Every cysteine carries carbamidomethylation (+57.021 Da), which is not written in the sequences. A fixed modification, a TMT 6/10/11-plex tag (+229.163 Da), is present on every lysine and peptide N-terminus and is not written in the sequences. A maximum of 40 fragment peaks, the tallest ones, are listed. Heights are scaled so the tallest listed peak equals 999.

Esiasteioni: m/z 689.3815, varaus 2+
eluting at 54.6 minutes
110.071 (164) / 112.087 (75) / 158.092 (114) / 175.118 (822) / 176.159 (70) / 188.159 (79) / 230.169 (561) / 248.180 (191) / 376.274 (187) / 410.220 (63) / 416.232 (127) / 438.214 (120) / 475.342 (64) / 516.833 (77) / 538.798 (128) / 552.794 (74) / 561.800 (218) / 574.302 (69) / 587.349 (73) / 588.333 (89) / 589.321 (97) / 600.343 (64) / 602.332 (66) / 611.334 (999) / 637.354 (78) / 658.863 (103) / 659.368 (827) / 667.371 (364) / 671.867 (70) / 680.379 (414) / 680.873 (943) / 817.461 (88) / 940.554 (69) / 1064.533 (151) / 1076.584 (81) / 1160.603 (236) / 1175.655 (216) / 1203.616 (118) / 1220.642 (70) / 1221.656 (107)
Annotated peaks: y1 at 175.118, y6 at 600.343, y9 at 940.554, b2 at 438.214, y1-17 at 158.092, a2 at 410.220, precursor-18^2 at 680.379, precursor-17^2 at 680.873, immonium R-17 at 112.087, intact tag at 230.169
Candidates:
  GELLNPAGTVR + a sodium ion in place of a proton (+21.982 Da) (site open), long shot
Neutral mass: 1376.748 Da

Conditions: The material is from Mus musculus. Sample conditions: material: CD4+ T cell blasts; extract: streptavidin affinity purification; mixed: p110δ-AviTag vs control pull-down, unstimulated vs TCR-stimulated. Digested with trypsin. Measured on Q Exactive Plus (HCD).